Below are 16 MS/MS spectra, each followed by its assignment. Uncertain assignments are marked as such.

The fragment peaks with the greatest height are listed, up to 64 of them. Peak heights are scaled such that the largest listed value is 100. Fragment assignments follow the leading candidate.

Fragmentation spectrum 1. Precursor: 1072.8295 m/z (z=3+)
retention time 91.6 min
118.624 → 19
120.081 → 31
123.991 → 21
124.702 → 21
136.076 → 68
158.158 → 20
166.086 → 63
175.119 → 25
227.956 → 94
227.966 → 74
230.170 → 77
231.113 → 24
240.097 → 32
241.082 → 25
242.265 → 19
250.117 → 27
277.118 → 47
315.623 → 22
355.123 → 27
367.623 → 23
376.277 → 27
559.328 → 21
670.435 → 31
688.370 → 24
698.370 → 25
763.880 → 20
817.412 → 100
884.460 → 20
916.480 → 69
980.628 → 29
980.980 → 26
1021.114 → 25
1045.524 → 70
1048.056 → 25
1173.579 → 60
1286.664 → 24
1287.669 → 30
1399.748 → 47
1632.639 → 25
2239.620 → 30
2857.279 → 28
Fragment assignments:
- y(1) +F, 166.086
- y(13), 1632.639
- b(3) +(tmt)-LTD, 559.328
- b(4) +E, 688.370
- b(5) +E, 817.412
- b(6) +V, 916.480
- b(7) +E, 1045.524
- b(8) +Q, 1173.579
- b(9) +L, 1286.664
- b(10) +L, 1399.748
- y(2)-H2O, 277.118
- imm(F), 120.081
- imm(Y), 136.076
- cleaved tag, 230.170
- b(9) M+1, 1287.669
Candidates:
- (tmt)-LTDEEVEQLLANM(ox)EDQQGNINYEEF (prob. 0.90)
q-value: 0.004
Protein's organism: Drosophila melanogaster
Order not shown by the fragments: L1-D3, A11-N12, M13-E24

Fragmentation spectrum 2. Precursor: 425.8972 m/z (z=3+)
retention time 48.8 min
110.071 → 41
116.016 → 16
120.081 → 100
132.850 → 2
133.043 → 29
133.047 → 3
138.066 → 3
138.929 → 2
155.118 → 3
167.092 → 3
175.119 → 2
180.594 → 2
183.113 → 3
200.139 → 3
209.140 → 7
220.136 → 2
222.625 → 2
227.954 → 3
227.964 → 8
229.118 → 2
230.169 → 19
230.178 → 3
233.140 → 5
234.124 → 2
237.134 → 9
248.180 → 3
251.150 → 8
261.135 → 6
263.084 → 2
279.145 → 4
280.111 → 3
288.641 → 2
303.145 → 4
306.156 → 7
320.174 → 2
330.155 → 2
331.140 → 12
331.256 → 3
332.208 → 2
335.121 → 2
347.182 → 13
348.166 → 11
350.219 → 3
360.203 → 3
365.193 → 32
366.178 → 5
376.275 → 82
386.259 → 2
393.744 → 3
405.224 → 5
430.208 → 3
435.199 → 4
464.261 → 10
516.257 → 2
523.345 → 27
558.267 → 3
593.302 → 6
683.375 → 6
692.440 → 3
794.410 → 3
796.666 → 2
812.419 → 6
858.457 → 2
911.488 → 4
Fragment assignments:
- y(1) +K(tmt), 376.275
- y(2) +F, 523.345
- y(3) +C(cam), 683.375
- y(4) +E, 812.419
- y(5) +V, 911.488
- b(3) +NLH, 365.193
- b(4) +V, 464.261
- b(5) +E, 593.302
- y(4)-H2O, 794.410
- y(6)-NH3++, 516.257
- b(3)-H2O, 347.182
- b(3)-NH3, 348.166
- b(5)-NH3++, 288.641
- a(2), 200.139
- int(HV-CO), 209.140
- int(VE), 229.118
- int(HV), 237.134
- int(LH), 251.150
- int(LHV), 350.219
- int(HVE), 366.178
- imm(H), 110.071
- imm(F), 120.081
- imm(C(cam)), 133.043
- cleaved tag, 230.169
Candidates:
- NLHVEC(cam)FK(tmt) (prob. 0.98)
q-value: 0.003
Protein's organism: Drosophila melanogaster
Order not shown by the fragments: N1-H3

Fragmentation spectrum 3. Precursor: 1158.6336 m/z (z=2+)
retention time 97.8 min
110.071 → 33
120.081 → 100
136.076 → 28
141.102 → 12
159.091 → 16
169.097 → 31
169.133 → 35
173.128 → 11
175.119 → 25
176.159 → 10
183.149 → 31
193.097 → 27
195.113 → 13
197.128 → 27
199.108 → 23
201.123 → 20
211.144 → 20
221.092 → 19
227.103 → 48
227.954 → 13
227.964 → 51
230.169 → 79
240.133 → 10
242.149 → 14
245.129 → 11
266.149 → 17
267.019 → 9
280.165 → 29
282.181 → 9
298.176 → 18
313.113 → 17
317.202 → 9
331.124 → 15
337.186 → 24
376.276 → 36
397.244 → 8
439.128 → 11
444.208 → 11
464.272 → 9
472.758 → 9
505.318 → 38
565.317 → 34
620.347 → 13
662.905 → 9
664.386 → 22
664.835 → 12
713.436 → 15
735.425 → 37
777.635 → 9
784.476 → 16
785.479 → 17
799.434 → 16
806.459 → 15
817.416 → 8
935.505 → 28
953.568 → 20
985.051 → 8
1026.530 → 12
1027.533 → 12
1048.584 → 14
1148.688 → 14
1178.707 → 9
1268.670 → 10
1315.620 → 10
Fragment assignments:
- y(1) +K(tmt), 376.276
- y(2) +E, 505.318
- y(3) +D, 620.347
- y(7), 1026.530
- b(1) +(tmt)-S, 317.202
- b(2) +F, 464.272
- b(3) +T, 565.317
- b(4) +V, 664.386
- b(5) +A, 735.425
- b(6) +A, 806.459
- b(7) +E, 935.505
- b(8) +I, 1048.584
- int(VAA), 242.149
- imm(F), 120.081
- cleaved tag, 230.169
- y(7) M+1, 1027.533
Candidates:
- (tmt)-SFTVAAEIIQSTAFDEK(tmt) as its M+1 isotope (prob. 0.98)
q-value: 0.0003
Protein's organism: Drosophila melanogaster
Order not shown by the fragments: I9-Q10, S11-F14

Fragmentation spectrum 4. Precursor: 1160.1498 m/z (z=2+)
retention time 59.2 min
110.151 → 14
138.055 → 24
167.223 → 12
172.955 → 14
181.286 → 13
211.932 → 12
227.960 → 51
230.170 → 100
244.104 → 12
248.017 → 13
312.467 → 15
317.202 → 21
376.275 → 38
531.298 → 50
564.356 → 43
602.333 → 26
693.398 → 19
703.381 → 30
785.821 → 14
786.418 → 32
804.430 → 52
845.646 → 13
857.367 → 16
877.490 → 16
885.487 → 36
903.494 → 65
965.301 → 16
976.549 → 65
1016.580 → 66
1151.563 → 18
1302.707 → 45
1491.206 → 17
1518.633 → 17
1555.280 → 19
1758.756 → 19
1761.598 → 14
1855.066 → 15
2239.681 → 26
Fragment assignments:
- y(1) +K(tmt), 376.275
- y(3) +ST, 564.356
- y(4) +E, 693.398
- y(7) +PSV, 976.549
- y(10) +PTQ, 1302.707
- b(1) +(tmt)-S, 317.202
- b(3) +VD, 531.298
- b(4) +A, 602.333
- b(5) +T, 703.381
- b(6) +T, 804.430
- b(7) +V, 903.494
- b(8) +L, 1016.580
- b(6)-H2O, 786.418
- b(7)-H2O, 885.487
- cleaved tag, 230.170
Candidates:
- (tmt)-SVDATTVLPTQPSVESTK(tmt) as its M+1 isotope (prob. 0.99)
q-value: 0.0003
Protein's organism: Drosophila melanogaster
Order not shown by the fragments: V2-D3, P9-Q11, P12-V14, S16-T17

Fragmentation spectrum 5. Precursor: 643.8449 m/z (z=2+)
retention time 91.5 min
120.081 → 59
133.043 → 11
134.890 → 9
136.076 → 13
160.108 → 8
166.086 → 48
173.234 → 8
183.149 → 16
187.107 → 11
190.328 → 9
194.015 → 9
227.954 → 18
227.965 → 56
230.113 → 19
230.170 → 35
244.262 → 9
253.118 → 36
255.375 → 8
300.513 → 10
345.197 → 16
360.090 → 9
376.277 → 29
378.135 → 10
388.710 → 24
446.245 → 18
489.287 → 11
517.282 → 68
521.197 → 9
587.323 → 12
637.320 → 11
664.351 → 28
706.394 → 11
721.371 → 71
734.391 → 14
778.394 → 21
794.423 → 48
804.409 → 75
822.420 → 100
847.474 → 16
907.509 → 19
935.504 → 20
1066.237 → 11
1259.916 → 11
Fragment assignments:
- y(1) +F, 166.086
- y(2) +S, 253.118
- b(1) +(tmt)-D, 345.197
- b(2) +T, 446.245
- b(3) +A, 517.282
- b(4) +F, 664.351
- b(5) +G, 721.371
- b(6) +T, 822.420
- b(7) +L, 935.504
- b(6)-H2O, 804.409
- a(3), 489.287
- a(6), 794.423
- a(7), 907.509
- int(VS), 187.107
- imm(F), 120.081
- cleaved tag, 230.170
Candidates:
- (tmt)-DTAFGTLVSF (prob. 0.99)
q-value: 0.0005
Protein's organism: Drosophila melanogaster
Order not shown by the fragments: none

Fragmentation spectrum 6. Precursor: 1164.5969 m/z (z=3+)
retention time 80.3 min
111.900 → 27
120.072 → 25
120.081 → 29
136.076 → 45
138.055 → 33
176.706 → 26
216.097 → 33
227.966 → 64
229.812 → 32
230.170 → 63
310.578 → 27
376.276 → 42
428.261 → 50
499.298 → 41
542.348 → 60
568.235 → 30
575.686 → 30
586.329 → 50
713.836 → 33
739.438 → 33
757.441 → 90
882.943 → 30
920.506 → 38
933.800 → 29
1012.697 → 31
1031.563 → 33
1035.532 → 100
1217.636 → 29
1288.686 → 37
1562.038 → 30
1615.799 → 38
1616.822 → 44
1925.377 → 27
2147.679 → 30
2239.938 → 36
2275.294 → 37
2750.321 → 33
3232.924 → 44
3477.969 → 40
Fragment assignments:
- y(4), 428.261
- y(5) +A, 499.298
- y(6) +S, 586.329
- y(10), 1031.563
- y(12) +N(deam)A, 1217.636
- y(17), 1615.799
- b(3) +(tmt)-AIQ, 542.348
- b(5) +SQ, 757.441
- b(6) +Y, 920.506
- b(7) +D, 1035.532
- b(5)-H2O, 739.438
- int(QS), 216.097
- imm(F), 120.081
- imm(Y), 136.076
- cleaved tag, 230.170
Candidates:
- (tmt)-AIQSQYDQLGGSSQAINGGVAN(deam)ALNFASAGPVR (prob. 0.35)
- (tmt)-AIQSQYDQLGGSSQAIN(deam)GGVANALNFASAGPVR (prob. 0.30)
- (tmt)-AIQSQYDQLGGSSQ(deam)AINGGVANALNFASAGPVR (prob. 0.05)
- (tmt)-AIQSQYDQ(deam)LGGSSQAINGGVANALNFASAGPVR (prob. 0.05)
- another sequence or form (prob. 0.25)

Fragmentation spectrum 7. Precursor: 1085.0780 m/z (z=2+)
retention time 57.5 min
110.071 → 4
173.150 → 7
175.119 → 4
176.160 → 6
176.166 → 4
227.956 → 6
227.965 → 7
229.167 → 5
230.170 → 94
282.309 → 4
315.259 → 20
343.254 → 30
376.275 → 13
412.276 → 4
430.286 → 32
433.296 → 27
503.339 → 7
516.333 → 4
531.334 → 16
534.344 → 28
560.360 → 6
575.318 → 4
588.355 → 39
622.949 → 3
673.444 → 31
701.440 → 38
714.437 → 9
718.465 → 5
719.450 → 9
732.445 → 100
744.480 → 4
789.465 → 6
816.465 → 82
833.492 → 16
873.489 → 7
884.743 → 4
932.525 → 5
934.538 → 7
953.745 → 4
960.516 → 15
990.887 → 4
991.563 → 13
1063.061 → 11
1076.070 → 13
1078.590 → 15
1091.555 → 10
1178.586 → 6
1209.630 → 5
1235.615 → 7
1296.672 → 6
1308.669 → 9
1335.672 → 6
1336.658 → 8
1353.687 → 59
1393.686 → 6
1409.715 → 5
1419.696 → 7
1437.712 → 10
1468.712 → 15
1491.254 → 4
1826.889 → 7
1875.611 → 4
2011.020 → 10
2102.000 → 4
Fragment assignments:
- y(1) +K(tmt), 376.275
- y(2) +G, 433.296
- y(3) +T, 534.344
- y(5) +PT, 732.445
- y(6) +T, 833.492
- y(7) +T, 934.538
- y(8) +G, 991.563
- y(9) +S, 1078.590
- y(10) +M, 1209.630
- y(11) +S, 1296.672
- y(12) +G, 1353.687
- y(13) +N(deam), 1468.712
- y(17), 1826.889
- b(1) +(tmt)-L, 343.254
- b(2) +S, 430.286
- b(3) +T, 531.334
- b(4) +G, 588.355
- b(5) +L, 701.440
- b(6) +N(deam), 816.465
- b(7) +G, 873.489
- b(8) +S, 960.516
- b(9) +M, 1091.555
- b(10) +S, 1178.586
- b(11) +G, 1235.615
- b(12) +T, 1336.658
- b(13) +T, 1437.712
- y(3)-H2O, 516.333
- y(5)-H2O, 714.437
- y(12)-H2O, 1335.672
- b(2)-H2O, 412.276
- b(13)-H2O, 1419.696
- a(1), 315.259
- a(3), 503.339
- a(4), 560.360
- a(5), 673.444
- a(8), 932.525
- a(12), 1308.669
- a(13), 1409.715
- precursor-H2O++, 1076.070
- cleaved tag, 230.170
Candidates:
- (tmt)-LSTGLN(deam)GSMSGTTPTTGK(tmt) (prob. 0.99)
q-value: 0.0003
Protein's organism: Drosophila melanogaster
Order not shown by the fragments: P14-T15

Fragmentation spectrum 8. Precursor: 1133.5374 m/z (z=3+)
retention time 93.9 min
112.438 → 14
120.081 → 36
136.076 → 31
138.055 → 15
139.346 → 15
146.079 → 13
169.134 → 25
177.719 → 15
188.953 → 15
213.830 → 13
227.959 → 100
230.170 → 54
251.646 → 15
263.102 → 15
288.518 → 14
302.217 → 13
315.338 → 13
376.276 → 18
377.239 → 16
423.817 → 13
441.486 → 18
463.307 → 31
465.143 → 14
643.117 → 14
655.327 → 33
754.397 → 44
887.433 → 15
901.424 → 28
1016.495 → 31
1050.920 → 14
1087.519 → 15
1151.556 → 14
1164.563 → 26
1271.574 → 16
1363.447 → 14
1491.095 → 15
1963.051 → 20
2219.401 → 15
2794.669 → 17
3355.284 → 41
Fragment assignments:
- y(1) +K(tmt), 376.276
- y(2) +S, 463.307
- y(5) +DC(cam)Y, 901.424
- b(1) +(tmt)-F, 377.239
- b(3) +YD, 655.327
- b(4) +V, 754.397
- b(6) +FD, 1016.495
- b(7) +A, 1087.519
- b(9)-H2O, 1271.574
- imm(F), 120.081
- imm(Y), 136.076
- cleaved tag, 230.170
Candidates:
- (tmt)-FYDVFDADSVNSSTPVGGFYVDC(cam)YSK(tmt) as its M+1 isotope (prob. 0.85)
- another sequence or form (prob. 0.15)
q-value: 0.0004
Protein's organism: Drosophila melanogaster
Order not shown by the fragments: Y2-D3, F5-D6, D8-V21, D22-Y24

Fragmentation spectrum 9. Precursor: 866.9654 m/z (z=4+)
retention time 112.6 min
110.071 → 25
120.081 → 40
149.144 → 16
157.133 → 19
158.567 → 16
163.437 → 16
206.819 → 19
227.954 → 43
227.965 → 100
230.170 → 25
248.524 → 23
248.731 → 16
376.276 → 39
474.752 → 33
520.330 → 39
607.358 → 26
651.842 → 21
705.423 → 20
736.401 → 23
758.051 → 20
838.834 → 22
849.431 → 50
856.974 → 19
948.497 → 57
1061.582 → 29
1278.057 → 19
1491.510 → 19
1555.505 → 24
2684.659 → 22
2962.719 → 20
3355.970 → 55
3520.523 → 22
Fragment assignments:
- y(1) +K(tmt), 376.276
- y(3) +GS, 520.330
- y(4) +S, 607.358
- y(5) +E, 736.401
- b(5), 849.431
- b(6) +V, 948.497
- b(7) +I, 1061.582
- imm(F), 120.081
- cleaved tag, 230.170
Candidates:
- (tmt)-VNYENVIVTEITETLTFFAQSVESGSK(tmt) as its M+1 isotope (prob. 0.90)
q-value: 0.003
Protein's organism: Drosophila melanogaster
Order not shown by the fragments: V1-N5, V8-V22, G25-S26

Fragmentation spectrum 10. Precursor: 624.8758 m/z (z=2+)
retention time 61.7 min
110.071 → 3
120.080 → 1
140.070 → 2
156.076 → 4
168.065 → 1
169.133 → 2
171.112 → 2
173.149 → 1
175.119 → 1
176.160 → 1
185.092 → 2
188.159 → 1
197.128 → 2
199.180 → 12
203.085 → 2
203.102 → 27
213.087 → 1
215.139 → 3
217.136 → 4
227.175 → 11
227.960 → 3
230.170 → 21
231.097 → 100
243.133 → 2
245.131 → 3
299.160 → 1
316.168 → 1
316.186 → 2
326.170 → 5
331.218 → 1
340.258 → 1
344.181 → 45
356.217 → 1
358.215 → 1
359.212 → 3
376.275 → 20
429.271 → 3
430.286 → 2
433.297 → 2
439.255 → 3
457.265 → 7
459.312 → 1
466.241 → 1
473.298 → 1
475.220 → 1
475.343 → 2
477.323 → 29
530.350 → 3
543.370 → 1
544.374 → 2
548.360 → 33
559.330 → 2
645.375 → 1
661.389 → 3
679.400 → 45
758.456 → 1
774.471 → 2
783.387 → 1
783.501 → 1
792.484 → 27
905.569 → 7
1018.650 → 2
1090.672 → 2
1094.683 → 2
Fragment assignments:
- y(1) +K(tmt), 376.275
- y(2) +T, 477.323
- y(3) +A, 548.360
- y(4) +M, 679.400
- y(5) +I, 792.484
- y(6) +I, 905.569
- y(7) +I, 1018.650
- b(2) +TE, 231.097
- b(3) +I, 344.181
- b(4) +I, 457.265
- y(2)-H2O, 459.312
- y(3)-H2O, 530.350
- y(4)-H2O, 661.389
- y(5)-H2O, 774.471
- b(2)-H2O, 213.087
- b(3)-H2O, 326.170
- b(4)-H2O, 439.255
- a(2), 203.102
- a(3), 316.186
- a(4), 429.271
- int(II-CO), 199.180
- int(MA), 203.085
- int(EI-CO), 215.139
- int(IM-CO), 217.136
- int(II), 227.175
- int(EI), 243.133
- int(IM), 245.131
- int(IMA), 316.168
- int(III), 340.258
- int(EII), 356.217
- int(IIM), 358.215
- cleaved tag, 230.170
Candidates:
- TEIIIMATK(tmt) (prob. 0.99)
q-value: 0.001
Order not shown by the fragments: T1-E2

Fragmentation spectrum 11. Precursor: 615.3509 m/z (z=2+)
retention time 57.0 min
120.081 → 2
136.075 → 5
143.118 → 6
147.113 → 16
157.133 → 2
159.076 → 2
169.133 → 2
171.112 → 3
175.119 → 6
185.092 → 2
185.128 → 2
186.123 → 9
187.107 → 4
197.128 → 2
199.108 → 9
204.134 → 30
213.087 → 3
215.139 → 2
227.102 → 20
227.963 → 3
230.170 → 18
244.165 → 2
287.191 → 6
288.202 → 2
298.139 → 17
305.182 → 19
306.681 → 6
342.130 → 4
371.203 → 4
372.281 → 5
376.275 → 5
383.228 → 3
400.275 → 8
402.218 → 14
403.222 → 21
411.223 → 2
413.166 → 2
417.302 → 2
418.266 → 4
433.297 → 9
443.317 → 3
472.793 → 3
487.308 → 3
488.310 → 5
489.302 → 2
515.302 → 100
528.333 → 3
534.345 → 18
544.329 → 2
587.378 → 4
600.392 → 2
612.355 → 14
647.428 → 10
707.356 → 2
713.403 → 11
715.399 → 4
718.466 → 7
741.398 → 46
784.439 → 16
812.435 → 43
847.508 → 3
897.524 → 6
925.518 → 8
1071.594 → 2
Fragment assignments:
- y(1) +K(tmt), 376.275
- y(2) +G, 433.297
- y(3) +T, 534.345
- y(4) +L, 647.428
- y(5) +A, 718.466
- y(6) +E, 847.508
- b(2) +GL, 171.112
- a(2), 143.118
- cleaved tag, 230.170
Candidates:
- GLDPEALTGK(tmt) (prob. 0.90)
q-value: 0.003
Order not shown by the fragments: G1-L2, D3-P4

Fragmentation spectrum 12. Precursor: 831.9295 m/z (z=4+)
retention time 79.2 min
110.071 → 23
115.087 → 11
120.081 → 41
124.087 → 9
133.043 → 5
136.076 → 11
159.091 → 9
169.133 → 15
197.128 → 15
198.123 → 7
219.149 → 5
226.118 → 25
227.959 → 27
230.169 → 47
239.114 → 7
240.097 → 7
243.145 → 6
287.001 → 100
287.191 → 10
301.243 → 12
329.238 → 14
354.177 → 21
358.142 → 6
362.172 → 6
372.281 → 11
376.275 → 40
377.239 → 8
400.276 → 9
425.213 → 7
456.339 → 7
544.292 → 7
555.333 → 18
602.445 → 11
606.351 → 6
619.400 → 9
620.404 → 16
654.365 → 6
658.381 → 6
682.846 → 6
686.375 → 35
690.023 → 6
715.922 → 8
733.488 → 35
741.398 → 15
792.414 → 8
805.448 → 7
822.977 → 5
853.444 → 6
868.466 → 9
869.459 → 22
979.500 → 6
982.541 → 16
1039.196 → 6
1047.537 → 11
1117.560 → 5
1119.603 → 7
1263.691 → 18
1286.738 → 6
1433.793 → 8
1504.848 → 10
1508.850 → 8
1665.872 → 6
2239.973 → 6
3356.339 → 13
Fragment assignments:
- y(1) +K(tmt), 376.275
- y(3) +YD, 654.365
- y(4) +S, 741.398
- y(5) +Q, 869.459
- y(6) +L, 982.541
- y(7) +H, 1119.603
- y(13)++, 868.466
- b(1) +(tmt)-V, 329.238
- b(3) +PE, 555.333
- b(4) +M, 686.375
- b(7) +FVD, 1047.537
- a(1), 301.243
- a(4), 658.381
- int(PQQ), 354.177
- int(PEM), 358.142
- int(FVD), 362.172
- int(PQQA), 425.213
- imm(H), 110.071
- imm(F), 120.081
- imm(Y), 136.076
- cleaved tag, 230.169
Candidates:
- (tmt)-VPEMFVDSTPQQAPVFTTHLQSYDK(tmt) as its M+1 isotope (prob. 0.75)
- (tmt)-VPEMFVDSTPQQ(deam)APVFTTHLQSYDK(tmt) (prob. 0.05)
- (tmt)-VPEMFVDSTPQ(deam)QAPVFTTHLQSYDK(tmt) (prob. 0.05)
Protein's organism: Drosophila melanogaster

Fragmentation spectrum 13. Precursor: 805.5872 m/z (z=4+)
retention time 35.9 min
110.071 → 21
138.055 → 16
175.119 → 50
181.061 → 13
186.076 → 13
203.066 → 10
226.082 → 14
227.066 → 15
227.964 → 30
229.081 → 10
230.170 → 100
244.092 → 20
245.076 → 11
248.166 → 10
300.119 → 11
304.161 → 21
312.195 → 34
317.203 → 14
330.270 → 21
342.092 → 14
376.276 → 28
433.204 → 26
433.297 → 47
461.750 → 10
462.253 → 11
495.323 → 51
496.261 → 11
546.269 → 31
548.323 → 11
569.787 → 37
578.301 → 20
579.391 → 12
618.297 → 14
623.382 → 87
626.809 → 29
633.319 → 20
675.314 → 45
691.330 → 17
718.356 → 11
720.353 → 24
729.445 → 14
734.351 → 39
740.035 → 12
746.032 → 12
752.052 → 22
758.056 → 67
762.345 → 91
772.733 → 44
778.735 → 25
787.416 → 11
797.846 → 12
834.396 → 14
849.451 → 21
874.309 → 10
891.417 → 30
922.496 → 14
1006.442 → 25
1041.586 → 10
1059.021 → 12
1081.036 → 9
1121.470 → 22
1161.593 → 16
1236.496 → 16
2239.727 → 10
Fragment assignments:
- y(1) +R, 175.119
- y(2) +E, 304.161
- y(3) +E, 433.204
- y(5) +SI, 633.319
- y(6) +S, 720.353
- y(7) +N, 834.396
- y(8) +G, 891.417
- y(9) +D, 1006.442
- y(10) +D, 1121.470
- y(11) +D, 1236.496
- b(2) +K(tmt)H, 495.323
- b(2)++, 248.166
- b(3) +Q, 623.382
- b(3)++, 312.195
- b(6) +PSD, 922.496
- b(6)++, 461.750
- b(8)++ +SE, 569.787
- b(9)++ +N, 626.809
- b(10)++ +E, 691.330
- b(7)-H2O++, 496.261
- b(9)-NH3++, 618.297
- b(12)-NH3++, 797.846
- a(1), 330.270
- int(PSD), 300.119
- imm(H), 110.071
- cleaved tag, 230.170
- b(6)++ M+1, 462.253
Candidates:
- K(tmt)HQPSDSENEDDQDEDDDGNSSIEER (prob. 0.95)
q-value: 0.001
Protein's organism: Drosophila melanogaster
Order not shown by the fragments: K1-H2, P4-D6, S7-E8, D11-E15, S22-I23

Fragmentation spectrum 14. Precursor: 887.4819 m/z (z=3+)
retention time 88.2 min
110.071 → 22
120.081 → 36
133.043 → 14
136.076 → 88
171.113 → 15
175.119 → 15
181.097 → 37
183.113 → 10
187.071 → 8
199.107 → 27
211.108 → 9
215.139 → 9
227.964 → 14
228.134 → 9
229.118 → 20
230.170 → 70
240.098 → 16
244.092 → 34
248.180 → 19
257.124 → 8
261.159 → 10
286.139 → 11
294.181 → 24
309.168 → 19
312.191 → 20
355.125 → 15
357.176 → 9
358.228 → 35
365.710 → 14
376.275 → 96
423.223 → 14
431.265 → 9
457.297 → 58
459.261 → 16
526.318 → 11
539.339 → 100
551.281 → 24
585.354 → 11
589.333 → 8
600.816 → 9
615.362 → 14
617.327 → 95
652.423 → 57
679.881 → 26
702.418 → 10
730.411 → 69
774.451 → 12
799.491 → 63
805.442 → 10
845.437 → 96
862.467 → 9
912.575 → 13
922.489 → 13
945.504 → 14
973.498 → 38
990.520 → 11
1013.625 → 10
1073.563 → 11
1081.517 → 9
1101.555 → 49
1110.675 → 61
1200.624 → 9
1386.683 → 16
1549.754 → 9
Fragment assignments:
- y(1) +K(tmt), 376.275
- y(2) +Y, 539.339
- y(3) +L, 652.423
- y(4) +F, 799.491
- y(5) +L, 912.575
- y(6) +T, 1013.625
- y(7) +P, 1110.675
- b(1) +(tmt)-Q, 358.228
- b(2) +V, 457.297
- b(3) +C(cam), 617.327
- b(4) +I, 730.411
- b(5) +D, 845.437
- b(6) +Q, 973.498
- b(7) +Q, 1101.555
- b(8) +V, 1200.624
- b(10) +EG, 1386.683
- b(11) +Y, 1549.754
- a(3), 589.333
- a(4), 702.418
- a(6), 945.504
- a(7), 1073.563
- int(PT-CO), 171.113
- int(PT-H2O), 181.097
- int(EG), 187.071
- int(PT), 199.107
- int(TL), 215.139
- int(QV), 228.134
- int(ID), 229.118
- int(DQ), 244.092
- int(QQ), 257.124
- int(LF), 261.159
- int(VEG), 286.139
- int(PTL-H2O), 294.181
- int(PTL), 312.191
- int(IDQ), 357.176
- int(PTLF), 459.261
- imm(F), 120.081
- imm(C(cam)), 133.043
- imm(Y), 136.076
- cleaved tag, 230.170
Candidates:
- (tmt)-QVC(cam)IDQQVEGYPTLFLYK(tmt) as its M+1 isotope (prob. 0.99)
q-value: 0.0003
Protein's organism: Drosophila melanogaster
Order not shown by the fragments: E9-G10

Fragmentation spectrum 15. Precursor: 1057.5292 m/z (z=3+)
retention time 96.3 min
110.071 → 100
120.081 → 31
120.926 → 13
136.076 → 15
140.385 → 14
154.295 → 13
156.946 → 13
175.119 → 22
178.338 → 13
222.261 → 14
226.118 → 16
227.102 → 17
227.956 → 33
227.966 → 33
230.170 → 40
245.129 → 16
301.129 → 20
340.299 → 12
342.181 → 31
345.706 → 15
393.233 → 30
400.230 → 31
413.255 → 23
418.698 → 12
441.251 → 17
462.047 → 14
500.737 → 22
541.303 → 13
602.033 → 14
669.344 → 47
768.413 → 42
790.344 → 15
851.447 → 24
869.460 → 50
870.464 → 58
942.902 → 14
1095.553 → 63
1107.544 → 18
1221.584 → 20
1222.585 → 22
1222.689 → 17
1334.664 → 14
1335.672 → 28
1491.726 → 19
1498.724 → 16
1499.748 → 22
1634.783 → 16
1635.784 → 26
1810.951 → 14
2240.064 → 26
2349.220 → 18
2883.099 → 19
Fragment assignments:
- y(1) +R, 175.119
- y(3) +PQ, 400.230
- y(9), 1107.544
- y(12) +YIN(deam), 1498.724
- y(13) +H, 1635.784
- b(1) +(tmt)-Y, 393.233
- b(3) +FE, 669.344
- b(4) +V, 768.413
- b(5) +T, 869.460
- b(7) +PE, 1095.553
- b(5)-H2O, 851.447
- int(PQ), 226.118
- int(PE), 227.102
- int(PF), 245.129
- int(HY), 301.129
- int(PPF), 342.181
- int(PPFV), 441.251
- imm(H), 110.071
- imm(F), 120.081
- imm(Y), 136.076
- cleaved tag, 230.170
Candidates:
- (tmt)-YFEVTPEPPFVHYIN(deam)TFQTTEPQR (prob. 0.70)
- (tmt)-YFEVTPEPPFVHYINTFQTTEPQR as its M+1 isotope (prob. 0.10)
- another sequence or form (prob. 0.20)

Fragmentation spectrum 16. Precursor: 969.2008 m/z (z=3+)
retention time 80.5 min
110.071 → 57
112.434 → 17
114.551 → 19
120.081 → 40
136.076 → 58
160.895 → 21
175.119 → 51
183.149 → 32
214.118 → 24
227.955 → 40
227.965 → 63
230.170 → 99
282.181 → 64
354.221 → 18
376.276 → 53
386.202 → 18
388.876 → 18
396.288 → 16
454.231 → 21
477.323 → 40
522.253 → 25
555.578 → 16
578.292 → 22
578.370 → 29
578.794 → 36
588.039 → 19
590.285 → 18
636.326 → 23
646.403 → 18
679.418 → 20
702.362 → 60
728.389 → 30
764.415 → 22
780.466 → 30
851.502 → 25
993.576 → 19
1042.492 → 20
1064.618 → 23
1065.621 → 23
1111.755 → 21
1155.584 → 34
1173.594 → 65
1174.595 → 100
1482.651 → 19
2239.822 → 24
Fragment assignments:
- y(1) +K(tmt), 376.276
- y(2) +T, 477.323
- y(3) +T, 578.370
- y(4) +T, 679.418
- y(5) +T, 780.466
- y(6) +A, 851.502
- y(8) +AA, 993.576
- y(9) +A, 1064.618
- b(4), 702.362
- b(9), 1173.594
- b(8)-H2O, 1042.492
- b(9)-H2O, 1155.584
- int(AAA), 214.118
- int(PIA), 282.181
- cleaved tag, 230.170
- y(9) M+1, 1065.621
- b(9) M+1, 1174.595
Candidates:
- (tmt)-EQSQPSSSLPIAAAATAAAAATTTTK(tmt) as its M+2 isotope (prob. 0.90)
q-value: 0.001
Protein's organism: Drosophila melanogaster
Order not shown by the fragments: E1-Q4, P5-L9, P10-A17

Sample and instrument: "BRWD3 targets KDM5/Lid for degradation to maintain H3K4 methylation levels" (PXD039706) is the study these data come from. organism=Drosophila melanogaster. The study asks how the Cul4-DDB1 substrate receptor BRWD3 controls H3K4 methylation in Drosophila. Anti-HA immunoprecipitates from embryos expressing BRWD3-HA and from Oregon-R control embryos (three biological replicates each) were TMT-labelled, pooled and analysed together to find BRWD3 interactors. Conditions of this sample: material: embryos; time: 18-24 h after egg laying; extract: anti-HA immunoprecipitation; mixed conditions: BRWD3-HA IP and Oregon-R control IP, 3 replicates each. Proteins were digested with trypsin. The measurements used Orbitrap Fusion as the mass spectrometer and HCD for fragmentation.